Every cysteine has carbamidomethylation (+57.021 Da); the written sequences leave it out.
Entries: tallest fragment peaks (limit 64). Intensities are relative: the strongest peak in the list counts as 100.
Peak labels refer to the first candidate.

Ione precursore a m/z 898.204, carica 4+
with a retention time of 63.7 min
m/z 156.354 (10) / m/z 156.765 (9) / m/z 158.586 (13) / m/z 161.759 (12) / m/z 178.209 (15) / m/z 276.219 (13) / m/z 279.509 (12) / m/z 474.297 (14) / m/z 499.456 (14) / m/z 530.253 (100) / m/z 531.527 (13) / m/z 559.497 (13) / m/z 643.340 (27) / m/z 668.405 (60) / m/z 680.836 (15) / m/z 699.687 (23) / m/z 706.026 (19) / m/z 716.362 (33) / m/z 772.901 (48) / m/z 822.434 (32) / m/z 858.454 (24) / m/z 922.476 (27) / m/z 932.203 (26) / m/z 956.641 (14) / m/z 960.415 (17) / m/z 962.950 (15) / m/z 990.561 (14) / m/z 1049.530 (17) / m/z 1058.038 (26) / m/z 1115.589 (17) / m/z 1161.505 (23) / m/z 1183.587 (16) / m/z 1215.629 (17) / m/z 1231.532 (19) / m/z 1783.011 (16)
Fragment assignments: 530.253 -> y4; 643.340 -> y5; 668.405 -> b6; 680.836 -> b12 2+; 716.362 -> b13 2+; 772.901 -> b14 2+; 822.434 -> b15 2+; 922.476 -> b17 2+; 960.415 -> y8; 1058.038 -> b20-H2O 2+; 1215.629 -> b23 2+; 1231.532 -> y11
Leading candidate: VLLARDPHAEEEALVAESTTIIAAESDDLPERE
How sure: fairly high
Intensity explained: 54% | From protein: Conserved transmembrane protein (MSMEI_0242, I7FCT7) | Position in protein: 347-379 | Measured neutral mass: 3588.787 Da

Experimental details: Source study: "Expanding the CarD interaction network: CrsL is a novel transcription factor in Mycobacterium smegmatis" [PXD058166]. Organism(s): Mycolicibacterium smegmatis. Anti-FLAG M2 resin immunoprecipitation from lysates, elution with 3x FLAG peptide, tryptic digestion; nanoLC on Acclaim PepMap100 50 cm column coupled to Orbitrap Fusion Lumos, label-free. Experimental condition: material: cells; genotype: ApeB-FLAG; treatment: anhydrotetracycline induction; dose: 10 ng/mL anhydrotetracycline; time: stationary phase (24 h); medium: Middlebrook 7H9 with 0.2% glycerol and 0.05% Tween 80; extract: anti-FLAG immunoprecipitation eluate. Protein digestion was performed with trypsin. Acquisition: HCD on Orbitrap Fusion Lumos.